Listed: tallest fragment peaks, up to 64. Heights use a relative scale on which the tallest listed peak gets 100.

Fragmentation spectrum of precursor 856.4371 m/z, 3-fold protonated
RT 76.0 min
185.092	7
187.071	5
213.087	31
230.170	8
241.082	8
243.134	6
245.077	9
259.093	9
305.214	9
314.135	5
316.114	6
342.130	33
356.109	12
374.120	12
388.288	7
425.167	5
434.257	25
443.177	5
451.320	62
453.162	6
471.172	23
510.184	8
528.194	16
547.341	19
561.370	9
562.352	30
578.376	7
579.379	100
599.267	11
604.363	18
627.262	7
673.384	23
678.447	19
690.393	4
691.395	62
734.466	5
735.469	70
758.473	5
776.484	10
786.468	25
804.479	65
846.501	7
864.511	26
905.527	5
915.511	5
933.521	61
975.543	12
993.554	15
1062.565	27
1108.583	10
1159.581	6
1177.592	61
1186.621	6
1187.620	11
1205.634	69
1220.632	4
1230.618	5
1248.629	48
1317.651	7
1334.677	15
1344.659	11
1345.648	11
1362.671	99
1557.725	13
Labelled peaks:
y1 451.32
y2 579.38
y3 678.45
y4 735.47
y5 864.51
y6 993.55
y7 1108.58
y8 1205.63
b1 434.26
b2 547.34
b3 604.36
b4 691.40
b5 804.48
b6 933.52
b7 1062.57
b8 1177.59
b9 1248.63
b10 1362.67
y2-H2O 561.37
y2-NH3 562.35
y5-H2O 846.50
y6-H2O 975.54
y8-H2O 1187.62
b4-H2O 673.38
b5-H2O 786.47
b6-H2O 915.51
b8-H2O 1159.58
b9-H2O 1230.62
b10-H2O 1344.66
b10-NH3 1345.65
b12-NH3 1557.73
a5 776.48
a6 905.53
a9 1220.63
a10 1334.68
int(PD-CO) 185.09
int(DA) 187.07
int(PD) 213.09
int(EE-H2O) 241.08
int(LE) 243.13
int(ED) 245.08
int(EE) 259.09
int(EDA) 316.11
int(PDE) 342.13
int(EED-H2O) 356.11
int(EED) 374.12
int(PDEE) 471.17
int(PDEEG) 528.19
int(PDEEGV) 627.26
cleaved tag 305.21
What it could be:
- [+304.2071]-ELGSLEEDANPDEEGVQK[+304.2071] [almost certain]
Monoisotopic mass: 2566.2896 Da
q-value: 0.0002
Protein match: Protein canopy homolog 3 (Cnpy3, G3V828)
Protein positions: 332-349
Precursor neutral mass: 2566.289 Da
Stretches of unproven order: none

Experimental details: Origin (species): Rattus norvegicus. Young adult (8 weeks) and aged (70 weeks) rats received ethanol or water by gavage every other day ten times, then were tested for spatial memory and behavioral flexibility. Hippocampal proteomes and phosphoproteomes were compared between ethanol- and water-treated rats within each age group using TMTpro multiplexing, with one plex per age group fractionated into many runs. The sample: material: hippocampus; time: young adult (8 weeks old at start); tmt mix: ethanol gavage and water gavage rats; fraction: 5. Proteolysis: trypsin. Instrument | Q Exactive HF.